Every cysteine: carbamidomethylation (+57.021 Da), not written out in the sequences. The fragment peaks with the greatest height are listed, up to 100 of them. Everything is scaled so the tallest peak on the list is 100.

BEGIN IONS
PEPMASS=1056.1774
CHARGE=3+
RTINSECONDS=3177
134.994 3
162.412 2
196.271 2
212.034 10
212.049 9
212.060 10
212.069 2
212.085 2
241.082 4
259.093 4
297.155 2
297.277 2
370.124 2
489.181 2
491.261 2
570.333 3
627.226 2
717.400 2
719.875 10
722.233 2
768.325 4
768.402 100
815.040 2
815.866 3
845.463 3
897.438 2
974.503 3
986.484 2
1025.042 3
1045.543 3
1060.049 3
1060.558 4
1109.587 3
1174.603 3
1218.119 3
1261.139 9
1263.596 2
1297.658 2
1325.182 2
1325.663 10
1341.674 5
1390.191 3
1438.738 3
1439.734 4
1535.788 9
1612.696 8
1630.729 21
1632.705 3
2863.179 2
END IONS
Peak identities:
* 570.333 = y5
* 717.400 = y6
* 845.463 = y8
* 974.503 = y9
* 1045.543 = y10
* 1341.674 = y13
* 1438.738 = y14
* 719.875 = y14^2
* 1535.788 = y15
* 768.402 = y15^2
* 1060.049 = y20^2
* 1109.587 = y21^2
* 1261.139 = y24^2
* 1325.182 = y26^2
* 259.093 = b2
* 1630.729 = b15
* 815.866 = b15^2
* 241.082 = b2-H2O
* 370.124 = b3-H2O
* 627.226 = b6-H2O
* 1612.696 = b15-H2O
* 297.155 = internal PAQ
* 491.261 = internal PPPAQ
* 1060.558 = y20^2+i
* 1439.734 = y14+i
Sequence: EEEEGASSEVADRLQPPPAQAEGAFPNLAR at M+1
Chance of being right: 90%
Chemical formula: C134H209N39O50
Bonds covered: 13 of 29
Protein's organism: Homo sapiens
Precursor neutral mass: 3165.510 Da (M+1 peak)
Residues whose order the peaks leave open: G5-A6, S7-E9, A11-Q15, P18-Q20, G23-A24, P26-R30

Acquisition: Sample source (organism): Homo sapiens. Sample conditions: strain: U2OS; material: cells; method: Q Exactive HF; fraction: F2. The protein sample was treated with trypsin for digestion. How were the ions fragmented? By HCD.